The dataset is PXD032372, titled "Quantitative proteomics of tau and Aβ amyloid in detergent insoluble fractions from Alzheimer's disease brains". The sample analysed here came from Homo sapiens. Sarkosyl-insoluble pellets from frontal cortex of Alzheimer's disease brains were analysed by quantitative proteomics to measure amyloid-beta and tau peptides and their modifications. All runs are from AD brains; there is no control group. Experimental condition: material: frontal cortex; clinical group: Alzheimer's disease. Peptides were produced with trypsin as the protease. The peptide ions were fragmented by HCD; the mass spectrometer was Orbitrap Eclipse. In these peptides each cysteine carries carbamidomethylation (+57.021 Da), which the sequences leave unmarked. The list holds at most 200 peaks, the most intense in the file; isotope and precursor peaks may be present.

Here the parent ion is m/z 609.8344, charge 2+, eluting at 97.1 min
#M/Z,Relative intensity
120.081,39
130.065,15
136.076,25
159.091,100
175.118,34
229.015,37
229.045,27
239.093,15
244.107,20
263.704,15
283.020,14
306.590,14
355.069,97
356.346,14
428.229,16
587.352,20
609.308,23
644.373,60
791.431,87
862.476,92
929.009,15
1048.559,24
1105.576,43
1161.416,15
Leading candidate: IGWAFGLGLER [0.99]
Mods: none; Molecular formula: C58H87N15O14; Precursor mass error: -1.2 ppm; Explained intensity: 62%; Backbone bonds with an ion: 7 of 10
Ion assignments: 120.081 immonium F, 159.091 immonium W, 175.118 y1, 244.107 internal GW, 428.229 b4, 587.352 y5, 644.373 y6, 791.431 y7, 862.476 y8, 1048.559 y9, 1105.576 y10